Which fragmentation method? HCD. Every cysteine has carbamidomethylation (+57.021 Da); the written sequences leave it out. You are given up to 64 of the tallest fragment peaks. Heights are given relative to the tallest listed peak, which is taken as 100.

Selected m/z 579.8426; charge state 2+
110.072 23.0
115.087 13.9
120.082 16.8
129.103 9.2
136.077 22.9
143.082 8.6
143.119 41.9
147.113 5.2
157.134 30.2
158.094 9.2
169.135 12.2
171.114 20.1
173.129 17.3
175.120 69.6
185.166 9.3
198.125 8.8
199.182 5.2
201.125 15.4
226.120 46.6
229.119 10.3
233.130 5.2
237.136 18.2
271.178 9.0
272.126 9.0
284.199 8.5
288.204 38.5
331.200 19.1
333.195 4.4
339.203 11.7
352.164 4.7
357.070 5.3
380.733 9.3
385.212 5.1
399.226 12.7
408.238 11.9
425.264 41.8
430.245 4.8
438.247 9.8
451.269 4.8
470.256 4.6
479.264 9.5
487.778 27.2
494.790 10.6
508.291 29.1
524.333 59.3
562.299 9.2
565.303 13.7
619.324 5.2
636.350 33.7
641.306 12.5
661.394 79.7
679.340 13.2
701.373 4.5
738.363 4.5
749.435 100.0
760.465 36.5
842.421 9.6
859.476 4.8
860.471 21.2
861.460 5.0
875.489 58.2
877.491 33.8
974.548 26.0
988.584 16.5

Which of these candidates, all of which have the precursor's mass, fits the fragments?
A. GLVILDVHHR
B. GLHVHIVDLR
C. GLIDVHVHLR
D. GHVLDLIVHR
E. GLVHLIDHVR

The peptide is GLIDVHVHLR (C). Matched b and y ions by option: 4 for A, 5 for B, 14 for C, 2 for D and 4 for E.

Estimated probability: 99%
Explained peaks: 175.12 [y1+], 288.20 [y2+], 425.26 [y3+], 524.33 [y4+], 661.39 [y5+], 331.20 [y5++], 760.47 [y6+], 380.73 [y6++], 875.49 [y7+], 438.25 [y7++], 494.79 [y8++], 171.11 [b2+], 284.20 [b3+], 399.23 [b4+], 158.09 [y1-NH3+], 271.18 [y2-NH3+], 408.24 [y3-NH3+], 143.12 [a2+], 201.13 [ID-CO internal], 229.12 [ID internal], 237.14 [VH internal], 352.16 [DVH internal], 110.07 [imm. H]